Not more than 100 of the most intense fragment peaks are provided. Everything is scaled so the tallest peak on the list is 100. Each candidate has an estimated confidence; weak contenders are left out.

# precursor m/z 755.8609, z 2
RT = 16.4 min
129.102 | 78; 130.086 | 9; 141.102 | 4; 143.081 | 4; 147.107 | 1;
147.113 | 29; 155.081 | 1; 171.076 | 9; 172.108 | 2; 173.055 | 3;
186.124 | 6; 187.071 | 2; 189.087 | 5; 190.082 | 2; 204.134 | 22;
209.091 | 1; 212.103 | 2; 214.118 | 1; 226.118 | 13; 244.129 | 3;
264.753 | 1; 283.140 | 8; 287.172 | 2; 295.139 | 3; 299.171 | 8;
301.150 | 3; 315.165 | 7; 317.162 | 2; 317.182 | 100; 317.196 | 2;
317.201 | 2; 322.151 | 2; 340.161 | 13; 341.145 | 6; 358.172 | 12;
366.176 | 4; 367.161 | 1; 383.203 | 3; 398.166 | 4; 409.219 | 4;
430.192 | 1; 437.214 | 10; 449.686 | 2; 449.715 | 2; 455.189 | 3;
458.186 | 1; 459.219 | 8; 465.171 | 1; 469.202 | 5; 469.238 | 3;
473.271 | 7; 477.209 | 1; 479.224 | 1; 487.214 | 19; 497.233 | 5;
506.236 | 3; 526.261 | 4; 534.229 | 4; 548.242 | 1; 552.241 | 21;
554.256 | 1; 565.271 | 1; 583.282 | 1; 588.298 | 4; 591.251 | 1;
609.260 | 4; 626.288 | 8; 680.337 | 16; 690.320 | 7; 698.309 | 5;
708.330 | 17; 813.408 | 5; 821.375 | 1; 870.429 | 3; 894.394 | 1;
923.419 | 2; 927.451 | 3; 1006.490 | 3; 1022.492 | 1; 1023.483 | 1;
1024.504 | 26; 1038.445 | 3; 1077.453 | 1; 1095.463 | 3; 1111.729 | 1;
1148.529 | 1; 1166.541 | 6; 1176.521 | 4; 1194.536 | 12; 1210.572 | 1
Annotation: 147.113 [y1], 204.134 [y2], 317.182 [y3], 473.271 [y5], 588.298 [y6], 813.408 [y9], 870.429 [y10], 927.451 [y11], 1024.504 [y12], 1210.572 [y14], 173.055 [b2], 301.150 [b3], 358.172 [b4], 487.214 [b5], 698.309 [b8], 923.419 [b11], 1038.445 [b12], 1095.463 [b13], 548.242 [b13^2], 1194.536 [b14], 129.102 [y1-18], 130.086 [y1-17], 186.124 [y2-18], 299.171 [y3-18], 1006.490 [y12-18], 283.140 [b3-18], 340.161 [b4-18], 341.145 [b4-17], 469.202 [b5-18], 1077.453 [b13-18], 1176.521 [b14-18], 459.219 [a5], 1166.541 [a14], 143.081 [internal P(+15.99)G-28], 155.081 [internal PG], 171.076 [internal P(+15.99)G], 187.071 [internal GE], 212.103 [internal PGG], 226.118 [internal PGA], 244.129 [internal DK], 315.165 [internal KGE], 366.176 [internal PGGPG], 398.166 [internal PGADG], 430.192 [internal DKGE], 437.214 [internal PGGPGA], 497.233 [internal PGADGV]
Best hit: GDKGEPGGPGADGVP(+15.99)GK
Estimated confidence: very likely, 90%
Molecular formula: C62H99N19O25 | Calculated mass: 1509.7060 Da | Explained intensity: 77% | Bond coverage: 13 of 16 | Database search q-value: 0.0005 | Taxon: Homo sapiens | Observed mass: 1509.707 Da | Stretches of unproven order: G1-D2, P9-A11

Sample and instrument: Sampled organism(s): Homo sapiens. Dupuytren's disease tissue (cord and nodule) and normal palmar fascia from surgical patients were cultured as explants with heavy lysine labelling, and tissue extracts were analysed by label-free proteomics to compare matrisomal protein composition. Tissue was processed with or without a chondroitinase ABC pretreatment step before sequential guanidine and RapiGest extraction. Experimental condition: material: Dupuytren's nodule explant tissue; clinical group: Dupuytren's disease. The protease used was trypsin. MS instrument: Q Exactive.